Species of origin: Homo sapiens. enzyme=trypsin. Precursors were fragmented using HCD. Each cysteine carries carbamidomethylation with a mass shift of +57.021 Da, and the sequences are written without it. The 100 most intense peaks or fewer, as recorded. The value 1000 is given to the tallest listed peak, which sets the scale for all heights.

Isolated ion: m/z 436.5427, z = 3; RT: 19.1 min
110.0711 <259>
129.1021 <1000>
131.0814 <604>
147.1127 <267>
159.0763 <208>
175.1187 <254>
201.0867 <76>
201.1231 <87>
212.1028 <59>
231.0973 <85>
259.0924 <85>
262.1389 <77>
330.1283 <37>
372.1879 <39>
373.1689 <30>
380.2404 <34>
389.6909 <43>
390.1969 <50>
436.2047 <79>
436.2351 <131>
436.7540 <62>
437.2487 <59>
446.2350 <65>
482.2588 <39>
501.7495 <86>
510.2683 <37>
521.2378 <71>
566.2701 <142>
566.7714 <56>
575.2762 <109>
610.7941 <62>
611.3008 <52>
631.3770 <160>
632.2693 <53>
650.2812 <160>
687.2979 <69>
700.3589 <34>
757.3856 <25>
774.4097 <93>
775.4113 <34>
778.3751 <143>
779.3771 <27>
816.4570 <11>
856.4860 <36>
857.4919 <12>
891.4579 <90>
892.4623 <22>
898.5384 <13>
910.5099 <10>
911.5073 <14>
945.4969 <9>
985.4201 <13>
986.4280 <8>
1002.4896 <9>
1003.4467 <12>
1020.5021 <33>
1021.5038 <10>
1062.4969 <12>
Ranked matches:
- SAEELKEMQDK [0.99]
Modifications: none; Share of listed intensity explained: 70%; Bond coverage: 10 of 10; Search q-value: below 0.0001; Source protein: Structural maintenance of chromosomes protein 2 (SMC2, O95347); Protein's organism: Homo sapiens; Observed mass: 1306.606 Da; Residues the ladder does not order: none
Peak labels: y_1-H2O at 129.1021, a_2 at 131.0814, y_1 at 147.1127, b_2 at 159.0763, AE internal at 201.0867, EE-CO internal at 231.0973, EE internal at 259.0924, y_2 at 262.1389, AEE internal at 330.1283, y_3-H2O at 372.1879, y_3-NH3 at 373.1689, y_6^2 at 389.6909, y_3 at 390.1969, y_7^2 at 446.2350, y_8-H2O^2 at 501.7495, y_4 at 521.2378, y_9-H2O^2 at 566.2701, y_9-H2O^2+i at 566.7714, y_9^2 at 575.2762, y_10^2 at 610.7941, y_10^2+i at 611.3008, y_5-H2O at 632.2693, y_5 at 650.2812, y_6 at 778.3751, y_6+i at 779.3771, y_7 at 891.4579, y_7+i at 892.4623, y_8-H2O at 1002.4896, y_8 at 1020.5021, y_8+i at 1021.5038